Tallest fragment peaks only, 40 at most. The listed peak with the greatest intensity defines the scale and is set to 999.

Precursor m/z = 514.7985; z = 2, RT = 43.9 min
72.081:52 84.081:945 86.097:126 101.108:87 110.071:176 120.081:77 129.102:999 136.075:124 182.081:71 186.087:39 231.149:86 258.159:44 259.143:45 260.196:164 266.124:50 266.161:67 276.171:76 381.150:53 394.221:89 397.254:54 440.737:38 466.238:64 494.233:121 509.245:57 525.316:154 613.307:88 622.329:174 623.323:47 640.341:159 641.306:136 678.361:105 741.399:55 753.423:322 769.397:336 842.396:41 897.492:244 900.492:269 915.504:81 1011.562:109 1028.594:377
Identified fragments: {"84.081": "K-NH3 immonium", "86.097": "L/I immonium", "101.108": "a1", "110.071": "H immonium", "120.081": "F immonium", "258.159": "b2-H2O", "259.143": "b2-NH3", "260.196": "y2", "266.124": "int(AGH)", "266.161": "int(HK)", "276.171": "b2", "381.150": "int(DAGH)", "394.221": "int(AGHK)", "397.254": "y3", "440.737": "b8-NH3^2+", "525.316": "y5", "622.329": "y6-H2O", "640.341": "y6", "741.399": "a7", "753.423": "y7", "769.397": "b7", "897.492": "b8", "900.492": "y8"}
Best hit: KFLDAGHKL
Confidence: near certain, 99%
Alternatives: none close
Modified residues: none | Elemental formula: C48H77N13O12 | Error: +1.0 ppm | Intensity explained: 59% | Cleavages seen: 7 of 8 | Source protein: Protein disulfide-isomerase A3 (PDIA3, P30101) | Position in protein: 289-297 | Residues whose order the peaks leave open: A5-G6

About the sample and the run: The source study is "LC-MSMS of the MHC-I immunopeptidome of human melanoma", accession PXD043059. The sample comes from Homo sapiens. The study maps the MHC class I immunopeptidome of human melanoma to identify tumor antigens for immunotherapy. HLA class I-bound peptides were immunopurified and sequenced by LC-MS/MS, and the peptides were identified against sample-specific databases built from RNA-sequencing. The deposited runs come from several melanoma samples (cell lines or tumor tissues), each injected once or twice, with no treatment groups. The sample: extract: MHC class I immunoprecipitated peptides. No protease step here; the peptides were measured undigested. For these measurements the instrument was orbitrap.